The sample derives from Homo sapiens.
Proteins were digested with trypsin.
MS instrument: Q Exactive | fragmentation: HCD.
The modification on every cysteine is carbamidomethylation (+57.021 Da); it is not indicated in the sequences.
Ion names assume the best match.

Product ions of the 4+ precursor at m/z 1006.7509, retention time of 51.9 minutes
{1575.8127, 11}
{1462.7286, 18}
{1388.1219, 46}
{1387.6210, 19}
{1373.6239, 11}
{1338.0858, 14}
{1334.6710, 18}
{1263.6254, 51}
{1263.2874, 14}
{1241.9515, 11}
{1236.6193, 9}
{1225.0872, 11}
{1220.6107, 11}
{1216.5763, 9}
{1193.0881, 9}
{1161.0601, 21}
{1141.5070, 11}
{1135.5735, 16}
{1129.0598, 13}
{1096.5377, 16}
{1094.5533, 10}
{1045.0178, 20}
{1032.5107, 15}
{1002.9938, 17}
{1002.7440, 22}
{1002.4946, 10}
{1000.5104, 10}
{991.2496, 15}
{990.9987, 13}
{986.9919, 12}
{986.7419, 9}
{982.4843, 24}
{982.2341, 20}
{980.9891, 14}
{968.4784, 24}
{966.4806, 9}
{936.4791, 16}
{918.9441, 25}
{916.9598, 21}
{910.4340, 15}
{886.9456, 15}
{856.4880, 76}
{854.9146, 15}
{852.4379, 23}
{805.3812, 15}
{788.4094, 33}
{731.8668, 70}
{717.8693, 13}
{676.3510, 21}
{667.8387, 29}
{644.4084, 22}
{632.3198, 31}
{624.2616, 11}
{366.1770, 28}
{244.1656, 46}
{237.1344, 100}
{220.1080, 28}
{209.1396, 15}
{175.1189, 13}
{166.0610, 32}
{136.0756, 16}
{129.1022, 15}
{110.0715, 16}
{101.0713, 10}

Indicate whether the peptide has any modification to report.
Yes. The peptide carries the following: oxidation on M22 and oxidation on M24.

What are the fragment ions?
- 175.1189: y1
- 644.4084: y6
- 856.4880: y8
- 805.3812: y14^2
- 854.9146: y15^2
- 918.9441: y16^2
- 968.4784: y17^2
- 1032.5107: y18^2
- 1096.5377: y19^2
- 1161.0601: y20^2
- 1225.0872: y21^2
- 1263.2874: y32^3
- 237.1344: b2
- 366.1770: b3
- 624.2616: b5
- 1135.5735: b9
- 1263.6254: b10
- 632.3198: b10^2
- 1334.6710: b11
- 667.8387: b11^2
- 1462.7286: b12
- 731.8668: b12^2
- 1575.8127: b13
- 788.4094: b13^2
- 852.4379: b14^2
- 916.9598: b15^2
- 980.9891: b16^2
- 1045.0178: b17^2
- 1094.5533: b18^2
- 886.9456: y16-64^2
- 910.4340: y16-17^2
- 936.4791: y17-64^2
- 1000.5104: y18-64^2
- 1129.0598: y20-64^2
- 1193.0881: y21-64^2
- 1216.5763: y21-17^2
- 209.1396: a2
- 1002.4946: parent-17^4
- 101.0713: Imm-Q
- 110.0715: Imm-H
- 1002.7440: parent-17^4 isotope
- 1002.9938: parent-17^4 2nd isotope

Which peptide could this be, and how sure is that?
VHEEEIRELQAQLQEQQVQVEM[Oxidation]DM[Oxidation]SKPDLTAALR
Match probability: 0.99

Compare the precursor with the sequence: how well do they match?
The m/z should be 1006.7492 in theory, so the error is +1.7 ppm.

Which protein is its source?
Desmin (DES, P17661), residues 242 to 275.